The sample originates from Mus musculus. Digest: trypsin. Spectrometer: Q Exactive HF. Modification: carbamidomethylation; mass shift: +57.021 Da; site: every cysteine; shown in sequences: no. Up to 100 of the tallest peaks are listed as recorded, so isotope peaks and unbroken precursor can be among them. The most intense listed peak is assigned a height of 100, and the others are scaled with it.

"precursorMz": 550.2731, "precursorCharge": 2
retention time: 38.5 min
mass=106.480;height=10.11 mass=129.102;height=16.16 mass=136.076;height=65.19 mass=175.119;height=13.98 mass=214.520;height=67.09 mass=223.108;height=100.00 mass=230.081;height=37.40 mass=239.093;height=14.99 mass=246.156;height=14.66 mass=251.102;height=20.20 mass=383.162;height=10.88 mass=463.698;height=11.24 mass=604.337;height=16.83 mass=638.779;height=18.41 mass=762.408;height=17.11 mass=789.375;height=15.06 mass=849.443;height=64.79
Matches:
#1 SYSSASLASAR (99%)
Chemical formula: C45H74N14O18
Calculated monoisotopic mass: 1098.5306 Da
Cleavages seen: 5 of 10
Organism: Mus musculus
Residues the ladder does not order: S1-Y2, S4-A5, S6-S9
Ions assigned: immonium Y 136.076, y1 175.119, a2 223.108, y2 246.156, b2 251.102, y6 604.337, y8 762.408, y9 849.443